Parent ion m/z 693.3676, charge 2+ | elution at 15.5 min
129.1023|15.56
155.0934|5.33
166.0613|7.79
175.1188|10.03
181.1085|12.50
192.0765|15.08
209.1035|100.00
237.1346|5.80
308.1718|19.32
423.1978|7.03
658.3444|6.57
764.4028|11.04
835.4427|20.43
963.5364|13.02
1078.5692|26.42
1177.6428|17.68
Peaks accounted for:
ion	m/z
b2	209.10
y9	1078.57
y7	835.44
b3	308.17
y10	1177.64
y8	963.54
a2	181.11
y6	764.40
y1	175.12
b4	423.20
internal HV	237.13
Best hit: AHVDKANFTVQR [confident]
Molecular formula: C60H96N20O18; Precursor mass error: -0.4 ppm; Protein match: Glycine N-acyltransferase-like protein Keg1 (Keg1, Q9DCY0); Protein positions: 262-273; Taxon: Mus musculus; Neutral mass: 1384.721 Da

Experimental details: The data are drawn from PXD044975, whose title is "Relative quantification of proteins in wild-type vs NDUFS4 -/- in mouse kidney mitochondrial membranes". Species of origin: Mus musculus. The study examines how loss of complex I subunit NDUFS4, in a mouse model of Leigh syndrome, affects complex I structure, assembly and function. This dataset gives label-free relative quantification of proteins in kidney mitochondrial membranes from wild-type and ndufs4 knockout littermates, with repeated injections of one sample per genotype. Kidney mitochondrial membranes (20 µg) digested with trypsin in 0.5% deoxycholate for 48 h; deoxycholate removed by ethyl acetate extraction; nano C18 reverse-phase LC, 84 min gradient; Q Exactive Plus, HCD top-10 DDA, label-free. Sample conditions: material: kidney mitochondrial membranes; genotype: wild type; health: healthy; time: age 4-5 weeks. Proteolysis was carried out with trypsin. Fragmentation technique: HCD.